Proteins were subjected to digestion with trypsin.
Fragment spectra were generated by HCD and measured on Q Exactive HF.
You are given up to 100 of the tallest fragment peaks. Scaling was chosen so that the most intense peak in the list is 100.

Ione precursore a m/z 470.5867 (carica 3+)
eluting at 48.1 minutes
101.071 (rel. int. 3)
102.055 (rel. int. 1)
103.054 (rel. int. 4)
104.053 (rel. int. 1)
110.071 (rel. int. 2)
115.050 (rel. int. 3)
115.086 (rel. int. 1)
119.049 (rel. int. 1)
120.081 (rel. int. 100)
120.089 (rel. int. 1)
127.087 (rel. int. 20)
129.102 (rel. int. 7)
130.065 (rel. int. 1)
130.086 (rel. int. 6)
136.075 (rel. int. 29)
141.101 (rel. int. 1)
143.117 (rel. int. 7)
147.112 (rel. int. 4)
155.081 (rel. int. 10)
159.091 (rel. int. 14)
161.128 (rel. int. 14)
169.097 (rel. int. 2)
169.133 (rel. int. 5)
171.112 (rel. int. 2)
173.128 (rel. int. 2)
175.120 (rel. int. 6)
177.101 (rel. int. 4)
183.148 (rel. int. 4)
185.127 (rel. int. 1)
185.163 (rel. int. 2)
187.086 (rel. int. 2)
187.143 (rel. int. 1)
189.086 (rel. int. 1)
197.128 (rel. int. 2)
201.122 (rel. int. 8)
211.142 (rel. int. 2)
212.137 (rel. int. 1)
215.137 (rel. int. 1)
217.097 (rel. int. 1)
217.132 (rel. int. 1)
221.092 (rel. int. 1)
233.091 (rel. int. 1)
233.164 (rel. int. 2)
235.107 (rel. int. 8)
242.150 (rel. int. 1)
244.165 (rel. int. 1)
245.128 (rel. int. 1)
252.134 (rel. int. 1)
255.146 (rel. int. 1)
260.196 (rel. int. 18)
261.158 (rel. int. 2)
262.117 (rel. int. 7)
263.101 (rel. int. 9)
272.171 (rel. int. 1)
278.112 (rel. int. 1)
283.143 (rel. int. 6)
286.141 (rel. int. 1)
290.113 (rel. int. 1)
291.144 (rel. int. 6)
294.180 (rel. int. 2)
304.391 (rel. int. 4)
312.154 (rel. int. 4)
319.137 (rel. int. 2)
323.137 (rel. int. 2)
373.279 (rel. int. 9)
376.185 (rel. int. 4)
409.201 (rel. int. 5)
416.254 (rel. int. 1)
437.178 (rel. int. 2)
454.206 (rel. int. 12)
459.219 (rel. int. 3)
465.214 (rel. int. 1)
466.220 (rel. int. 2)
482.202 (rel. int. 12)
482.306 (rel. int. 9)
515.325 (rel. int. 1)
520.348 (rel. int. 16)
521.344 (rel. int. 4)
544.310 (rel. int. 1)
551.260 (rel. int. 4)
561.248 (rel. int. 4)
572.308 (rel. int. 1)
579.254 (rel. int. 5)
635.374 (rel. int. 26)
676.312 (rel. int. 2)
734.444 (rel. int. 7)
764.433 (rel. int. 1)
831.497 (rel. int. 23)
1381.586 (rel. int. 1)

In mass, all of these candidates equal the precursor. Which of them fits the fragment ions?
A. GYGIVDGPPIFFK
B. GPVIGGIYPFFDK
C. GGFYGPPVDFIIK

Option C. Matched b and y ions by option: 4 for A, 3 for B and 14 for C.

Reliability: 0.99
Explained peaks: {"147.112": "y1", "260.196": "y2", "373.279": "y3", "187.143": "y3++", "520.348": "y4", "635.374": "y5", "734.444": "y6", "831.497": "y7", "416.254": "y7++", "115.050": "b2", "262.117": "b3", "482.202": "b5", "579.254": "b6", "676.312": "b7", "129.102": "y1-H2O", "130.086": "y1-NH3", "561.248": "b6-H2O", "454.206": "a5", "551.260": "a6", "127.087": "internal-GP-CO", "155.081": "internal-GP", "169.133": "internal-PV-CO", "197.128": "internal-PV", "221.092": "internal-YG", "233.164": "internal-FI-CO", "235.107": "internal-DF-CO", "252.134": "internal-GPP", "261.158": "internal-FI", "263.101": "internal-DF", "294.180": "internal-PPV", "312.154": "internal-PVD", "376.185": "internal-DFI", "459.219": "internal-PVDF", "465.214": "internal-FYGP", "572.308": "internal-PVDFI", "120.081": "F immonium", "136.075": "Y immonium"}